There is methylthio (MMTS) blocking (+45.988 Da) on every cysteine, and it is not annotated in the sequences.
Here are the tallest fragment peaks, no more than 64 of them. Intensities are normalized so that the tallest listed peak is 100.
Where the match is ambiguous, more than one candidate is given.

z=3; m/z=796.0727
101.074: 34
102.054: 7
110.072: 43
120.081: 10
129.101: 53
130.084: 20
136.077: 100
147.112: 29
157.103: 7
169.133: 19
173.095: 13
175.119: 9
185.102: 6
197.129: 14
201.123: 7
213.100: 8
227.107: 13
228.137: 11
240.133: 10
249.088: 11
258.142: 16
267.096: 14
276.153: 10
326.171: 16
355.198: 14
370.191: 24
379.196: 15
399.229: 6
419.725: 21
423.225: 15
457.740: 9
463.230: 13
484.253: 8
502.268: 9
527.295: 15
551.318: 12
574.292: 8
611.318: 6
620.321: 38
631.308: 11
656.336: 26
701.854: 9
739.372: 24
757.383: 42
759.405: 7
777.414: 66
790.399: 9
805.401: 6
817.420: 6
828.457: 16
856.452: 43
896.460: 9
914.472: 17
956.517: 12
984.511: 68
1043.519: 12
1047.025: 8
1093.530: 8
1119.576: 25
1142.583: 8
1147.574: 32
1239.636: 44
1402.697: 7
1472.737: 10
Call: RELQETVQYPVEHPEKFEK [almost certain, 99%]
Modifications: none
Calculated mass: 2385.1965 Da
Observed mass: 2385.196 Da
Assignments: 102.054 [imm(E)] | 110.072 [imm(H)] | 120.081 [imm(F)] | 129.101 [y1-H2O] | 130.084 [y1-NH3] | 136.077 [imm(Y)] | 147.112 [y1] | 169.133 [internal PV-CO] | 197.129 [internal PV] | 201.123 [internal TV] | 258.142 [y2-H2O] | 276.153 [y2] | 326.171 [internal PVE] | 355.198 [internal PEK] | 370.191 [b6-H2O 2+] | 379.196 [b6 2+] | 419.725 [b7-H2O 2+] | 423.225 [y3] | 457.740 [y7 2+] | 463.230 [internal PVEH] | 502.268 [internal PEKF] | 527.295 [b4] | 551.318 [y4] | 574.292 [b9 2+] | 611.318 [y10-H2O 2+] | 620.321 [y10 2+] | 631.308 [internal PEKFE] | 656.336 [b5] | 701.854 [y11 2+] | 739.372 [b6-H2O] | 757.383 [b6] | 759.405 [y6-H2O] | 777.414 [y6] | 790.399 [parent-NH3 3+] | 805.401 [b13 2+] | 828.457 [a7] | 856.452 [b7] | 896.460 [y7-H2O] | 914.472 [y7] | 956.517 [a8] | 984.511 [b8] | 1043.519 [y8] | 1047.025 [b17-H2O 2+] | 1119.576 [a9] | 1142.583 [y9] | 1147.574 [b9] | 1239.636 [y10] | 1402.697 [y11] | 1472.737 [b12]

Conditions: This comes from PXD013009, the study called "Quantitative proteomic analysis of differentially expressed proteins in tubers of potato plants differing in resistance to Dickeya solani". The specimen is from Solanum tuberosum. Experimental condition: material: tuber tissue. The protease used was trypsin. The instrument in this experiment was Q Exactive.